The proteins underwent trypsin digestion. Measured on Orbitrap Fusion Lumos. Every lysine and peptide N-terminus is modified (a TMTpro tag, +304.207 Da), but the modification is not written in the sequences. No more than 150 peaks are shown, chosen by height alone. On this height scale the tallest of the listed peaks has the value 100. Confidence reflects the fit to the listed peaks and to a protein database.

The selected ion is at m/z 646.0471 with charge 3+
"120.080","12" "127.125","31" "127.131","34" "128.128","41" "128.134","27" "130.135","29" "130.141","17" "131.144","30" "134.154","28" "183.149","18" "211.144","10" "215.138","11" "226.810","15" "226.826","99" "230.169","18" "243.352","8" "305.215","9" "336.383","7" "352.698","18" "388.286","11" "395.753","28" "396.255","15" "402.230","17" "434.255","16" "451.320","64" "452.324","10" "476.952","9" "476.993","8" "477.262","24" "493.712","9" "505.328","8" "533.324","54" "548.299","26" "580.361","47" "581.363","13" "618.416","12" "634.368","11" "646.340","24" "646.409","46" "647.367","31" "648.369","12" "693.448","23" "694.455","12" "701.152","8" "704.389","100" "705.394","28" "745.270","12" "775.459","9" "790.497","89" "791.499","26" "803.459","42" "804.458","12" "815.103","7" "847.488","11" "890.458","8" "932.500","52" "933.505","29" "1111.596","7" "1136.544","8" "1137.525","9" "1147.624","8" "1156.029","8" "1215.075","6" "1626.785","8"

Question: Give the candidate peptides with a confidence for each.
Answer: GN(deam)AVGVELTPLEK
Conf.: very strong, 98%

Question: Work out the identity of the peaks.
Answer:
b5 704.389
y4 790.497
y1 451.320
b7 932.500
y2 580.361
b6 803.459
reporter 128.128
reporter 127.131
reporter 127.125
reporter 131.144
reporter 130.135
b7 isotope 933.505
y4 2+ 395.753
b5 isotope 705.394
reporter 134.154
reporter 128.134
b3 548.299
y4 isotope 791.499
b2 477.262
y3 693.448
int. PL-CO 183.149
reporter 130.141
y4 2+ isotope 396.255
y2 isotope 581.363
y3 isotope 694.455
b6 isotope 804.458
int. LT 215.138
int. PL 211.144
y1 isotope 452.324
a6 775.459
intact tag 305.215

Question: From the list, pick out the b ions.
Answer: b2, b3, b5, b6 and b7.